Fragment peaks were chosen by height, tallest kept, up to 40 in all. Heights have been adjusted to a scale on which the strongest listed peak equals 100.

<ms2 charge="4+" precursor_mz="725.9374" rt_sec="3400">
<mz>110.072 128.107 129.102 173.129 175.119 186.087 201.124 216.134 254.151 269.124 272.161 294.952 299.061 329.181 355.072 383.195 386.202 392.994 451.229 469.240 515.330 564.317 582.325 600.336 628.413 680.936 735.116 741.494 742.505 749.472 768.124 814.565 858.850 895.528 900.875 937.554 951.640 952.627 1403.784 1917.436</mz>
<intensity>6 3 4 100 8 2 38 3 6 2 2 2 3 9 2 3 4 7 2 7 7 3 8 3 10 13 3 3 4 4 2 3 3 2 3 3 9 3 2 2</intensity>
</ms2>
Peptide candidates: {"SLQGTLVSKITFQHPGRVPLILNLIR": "90%"}
PTMs: none; Mass error: +2.8 ppm; Matched intensity: 82%; Bond coverage: 12 of 25; Protein: Mediator of RNA polymerase II transcription subunit 1 (MED1, Q15648); Organism: Homo sapiens
Ion assignments: 173.13: a2; 201.12: b2; 680.94: y12^2; 628.41: y5; 951.64: y8; 329.18: b3; 175.12: y1; 582.33: b6-H2O; 515.33: y4; 469.24: b5-H2O; 254.15: internal-GTL-H2O; 110.07: imm(H); 749.47: y13^2; 386.20: b4; 900.88: y24^3; 216.13: internal-SK; 741.49: y6; 600.34: b6; 937.55: y16^2; 272.16: internal-GTL; 186.09: internal-QG; 1403.78: b13

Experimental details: The biological material was derived from Homo sapiens. The proteins underwent trypsin digestion. The fragmentation method was HCD.